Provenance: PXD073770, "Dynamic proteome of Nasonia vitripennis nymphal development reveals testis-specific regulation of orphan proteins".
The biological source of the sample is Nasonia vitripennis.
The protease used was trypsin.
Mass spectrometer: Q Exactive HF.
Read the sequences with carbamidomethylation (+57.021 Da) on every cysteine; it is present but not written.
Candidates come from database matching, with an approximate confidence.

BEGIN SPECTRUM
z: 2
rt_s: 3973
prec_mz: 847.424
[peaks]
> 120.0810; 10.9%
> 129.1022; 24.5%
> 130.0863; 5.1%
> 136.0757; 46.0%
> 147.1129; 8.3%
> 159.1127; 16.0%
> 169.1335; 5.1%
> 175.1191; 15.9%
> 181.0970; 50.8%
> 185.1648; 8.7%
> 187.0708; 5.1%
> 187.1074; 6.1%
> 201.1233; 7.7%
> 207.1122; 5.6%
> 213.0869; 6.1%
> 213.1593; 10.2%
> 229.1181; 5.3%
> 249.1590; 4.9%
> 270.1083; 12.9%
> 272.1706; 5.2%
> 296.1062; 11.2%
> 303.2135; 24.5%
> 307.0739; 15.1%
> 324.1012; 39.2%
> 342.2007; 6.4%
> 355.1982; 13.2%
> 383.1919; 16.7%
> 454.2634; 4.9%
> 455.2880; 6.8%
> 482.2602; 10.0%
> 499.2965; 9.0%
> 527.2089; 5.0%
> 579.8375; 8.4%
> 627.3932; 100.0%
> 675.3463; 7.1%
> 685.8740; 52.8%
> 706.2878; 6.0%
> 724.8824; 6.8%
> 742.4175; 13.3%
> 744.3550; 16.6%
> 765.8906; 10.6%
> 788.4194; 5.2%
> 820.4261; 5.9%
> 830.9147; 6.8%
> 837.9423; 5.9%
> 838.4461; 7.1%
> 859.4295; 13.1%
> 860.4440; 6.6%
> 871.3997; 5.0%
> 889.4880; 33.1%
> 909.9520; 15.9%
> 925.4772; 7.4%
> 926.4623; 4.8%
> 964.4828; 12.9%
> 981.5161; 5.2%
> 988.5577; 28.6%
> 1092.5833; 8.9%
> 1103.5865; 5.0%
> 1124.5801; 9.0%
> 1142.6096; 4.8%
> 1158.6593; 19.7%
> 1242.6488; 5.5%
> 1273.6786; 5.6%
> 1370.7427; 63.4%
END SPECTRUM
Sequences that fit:
#1 YCPDGLVFDPLNRK, 99%
Mods: only the fixed ones
Theoretical neutral mass: 1692.8294 Da
Intensity explained: 62%
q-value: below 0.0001
Species: Nasonia vitripennis
Precursor neutral mass: 1692.833 Da
Order not fixed by the main ion series: G5-L6, P10-N12
Ion assignments: 120.0810 = imm(F), 129.1022 = y1-18, 130.0863 = y1-17, 136.0757 = imm(Y), 147.1129 = y1, 185.1648 = LV-28 internal, 213.0869 = PD internal, 213.1593 = LV internal, 270.1083 = PDG internal, 296.1062 = a2, 303.2135 = y2, 324.1012 = b2, 383.1919 = PDGL internal, 482.2602 = PDGLV internal, 579.8375 = y10^2+, 627.3932 = y5, 685.8740 = y12^2+, 706.2878 = b6, 742.4175 = y6, 765.8906 = y13^2+, 889.4880 = y7, 988.5577 = y8, 1158.6593 = y10, 1273.6786 = y11, 1370.7427 = y12